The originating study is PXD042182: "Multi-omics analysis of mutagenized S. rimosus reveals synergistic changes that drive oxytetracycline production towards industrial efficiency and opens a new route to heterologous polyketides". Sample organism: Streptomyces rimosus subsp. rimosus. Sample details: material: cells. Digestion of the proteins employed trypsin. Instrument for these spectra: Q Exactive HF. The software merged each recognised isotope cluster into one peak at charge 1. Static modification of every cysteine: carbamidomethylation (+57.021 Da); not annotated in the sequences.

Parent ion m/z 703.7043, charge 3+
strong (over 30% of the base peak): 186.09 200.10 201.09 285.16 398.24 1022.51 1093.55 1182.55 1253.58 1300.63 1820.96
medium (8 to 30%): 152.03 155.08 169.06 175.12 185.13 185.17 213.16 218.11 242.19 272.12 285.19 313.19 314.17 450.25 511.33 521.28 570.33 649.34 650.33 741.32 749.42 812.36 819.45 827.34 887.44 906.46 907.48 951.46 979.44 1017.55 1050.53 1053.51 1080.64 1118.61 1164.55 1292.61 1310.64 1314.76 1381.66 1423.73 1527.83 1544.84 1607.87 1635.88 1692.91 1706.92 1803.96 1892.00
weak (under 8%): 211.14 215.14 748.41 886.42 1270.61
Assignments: 218.11 = y2 +QA, 186.09 = b2 +GQ, 285.16 = b3 +V, 398.24 = b4 +I, 511.33 = b5 +I, 1080.64 = b11, 1314.76 = b13 +PH, 1544.84 = b15 +TE, 1820.96 = b17 +FE, 1892.00 = b18 +A, 200.10 = y2-H2O, 201.09 = y2-NH3, 272.12 = y3-NH3, 169.06 = b2-NH3, 1527.83 = b15-NH3, 741.32 = internal PHTEFE
Interpretation: GQVIIKPGSVTPHTEFEAQA - highly likely
Mods: none; Formula: C94H149N25O30; Precursor error: +0.4 ppm; Explained intensity: 40%; Bond coverage: 9 of 19; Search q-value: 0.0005; Precursor neutral mass: 2108.091 Da; Cleavage: one end was not made by the enzyme